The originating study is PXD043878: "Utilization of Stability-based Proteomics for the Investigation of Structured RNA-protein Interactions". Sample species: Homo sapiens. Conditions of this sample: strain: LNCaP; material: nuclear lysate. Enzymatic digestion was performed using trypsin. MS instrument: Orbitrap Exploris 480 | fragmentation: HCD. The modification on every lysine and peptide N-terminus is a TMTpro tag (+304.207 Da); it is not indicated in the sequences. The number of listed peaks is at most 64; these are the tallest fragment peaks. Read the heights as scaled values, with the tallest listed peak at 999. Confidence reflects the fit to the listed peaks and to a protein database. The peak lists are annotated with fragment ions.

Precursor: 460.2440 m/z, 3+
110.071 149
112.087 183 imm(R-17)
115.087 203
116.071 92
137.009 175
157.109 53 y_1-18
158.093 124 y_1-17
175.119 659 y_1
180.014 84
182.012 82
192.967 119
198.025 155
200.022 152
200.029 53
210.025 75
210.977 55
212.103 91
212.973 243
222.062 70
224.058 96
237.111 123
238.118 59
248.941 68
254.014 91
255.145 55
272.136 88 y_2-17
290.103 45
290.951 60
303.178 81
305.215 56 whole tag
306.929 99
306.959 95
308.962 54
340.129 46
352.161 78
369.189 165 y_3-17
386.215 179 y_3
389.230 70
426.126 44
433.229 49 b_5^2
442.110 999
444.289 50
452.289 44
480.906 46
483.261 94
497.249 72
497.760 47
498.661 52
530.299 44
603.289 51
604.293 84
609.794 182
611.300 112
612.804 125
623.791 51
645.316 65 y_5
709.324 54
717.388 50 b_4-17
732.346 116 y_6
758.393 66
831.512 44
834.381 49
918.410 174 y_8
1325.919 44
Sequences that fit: {"RGESMQPNR": "99%"}
Mods: only the fixed ones | Chemical formula: C49[13C]7H96N18[15N]2O18S | Error: -0.4 ppm | Cleavages seen: 6 of 8 | Taxon: Homo sapiens | Measured neutral mass: 1377.710 Da